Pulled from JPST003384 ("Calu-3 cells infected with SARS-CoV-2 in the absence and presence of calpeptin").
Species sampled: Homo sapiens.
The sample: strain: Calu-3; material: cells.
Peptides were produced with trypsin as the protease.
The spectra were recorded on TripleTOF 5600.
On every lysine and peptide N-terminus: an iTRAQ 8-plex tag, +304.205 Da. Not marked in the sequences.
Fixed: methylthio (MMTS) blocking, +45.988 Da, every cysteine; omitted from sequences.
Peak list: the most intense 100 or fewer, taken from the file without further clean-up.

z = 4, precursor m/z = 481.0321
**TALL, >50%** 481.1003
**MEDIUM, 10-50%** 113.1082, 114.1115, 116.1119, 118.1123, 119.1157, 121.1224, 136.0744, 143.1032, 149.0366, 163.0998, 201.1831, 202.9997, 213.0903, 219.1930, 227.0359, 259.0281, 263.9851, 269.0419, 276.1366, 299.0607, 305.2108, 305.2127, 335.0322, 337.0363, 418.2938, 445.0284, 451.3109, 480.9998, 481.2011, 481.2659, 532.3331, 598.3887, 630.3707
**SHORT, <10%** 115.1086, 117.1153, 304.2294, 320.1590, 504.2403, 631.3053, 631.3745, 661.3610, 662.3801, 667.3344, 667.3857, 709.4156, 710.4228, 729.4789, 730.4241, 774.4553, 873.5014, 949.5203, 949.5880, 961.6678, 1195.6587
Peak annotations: 451.3109 y1 +K; 598.3887 y2 +F; 873.5014 y4 +FQ; 418.2938 b1 +L; 630.3707 b3 +PD; 949.5203 b6 +VYG; 1195.6587 b8 +VF; 709.4156 y3-NH3; 320.1590 VYG internal; 631.3053 PDVYGV internal; 136.0744 immonium Y; 305.2108 intact tag; 113.1082 reporter ion; 114.1115 reporter ion; 115.1086 reporter ion; 116.1119 reporter ion; 117.1153 reporter ion; 118.1123 reporter ion; 119.1157 reporter ion; 121.1224 reporter ion; 631.3745 b3+i; 710.4228 y3-NH3+i
Possible identities: {"LPDVYGVFQFK": 0.99}
Formula: C79[13C]14H141N19[15N]2O22
Theoretical neutral mass: 1920.0970 Da
Intensity explained: 35%
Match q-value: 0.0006
Organism: Homo sapiens
Measured neutral mass: 1920.099 Da